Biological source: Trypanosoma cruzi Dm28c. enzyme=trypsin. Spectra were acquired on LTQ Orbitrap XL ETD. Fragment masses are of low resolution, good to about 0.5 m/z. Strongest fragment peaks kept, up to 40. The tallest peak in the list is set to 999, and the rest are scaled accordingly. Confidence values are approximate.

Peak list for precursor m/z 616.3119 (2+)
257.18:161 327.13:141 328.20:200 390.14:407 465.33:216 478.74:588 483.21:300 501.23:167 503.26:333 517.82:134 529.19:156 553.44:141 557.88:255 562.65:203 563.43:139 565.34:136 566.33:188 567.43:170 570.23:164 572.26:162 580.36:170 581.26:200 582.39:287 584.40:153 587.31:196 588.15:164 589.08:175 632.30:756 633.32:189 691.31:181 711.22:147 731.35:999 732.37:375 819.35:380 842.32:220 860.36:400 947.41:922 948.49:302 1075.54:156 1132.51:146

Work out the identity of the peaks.
390.14 y3 +NEK | 503.26 y4 +I | 632.30 y5 +E | 731.35 y6 +V | 860.36 y7 +E | 947.41 y8 +S | 1075.54 y10 +GA | 1132.51 y11 +G | 501.23 b6 | 842.32 b9 +VEI | 465.33 y8-H2O^2 | 557.88 y11-H2O^2 | 483.21 b6-H2O | 711.22 b8-H2O | 257.18 a4 | 572.26 a7 | 633.32 y5+i | 732.37 y6+i | 948.49 y8+i

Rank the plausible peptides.
VGGASEVEINEK - confident

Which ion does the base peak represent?
m/z 731.35 is due to y6, that is, the last 6 residues (VEINEK), charge 1+.

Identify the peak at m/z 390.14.
The peak at m/z 390.14 belongs to y3, i.e. the last 3 residues (NEK), charge 1+.

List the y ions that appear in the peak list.
y3, y4, y5, y6, y7, y8, y10 and y11.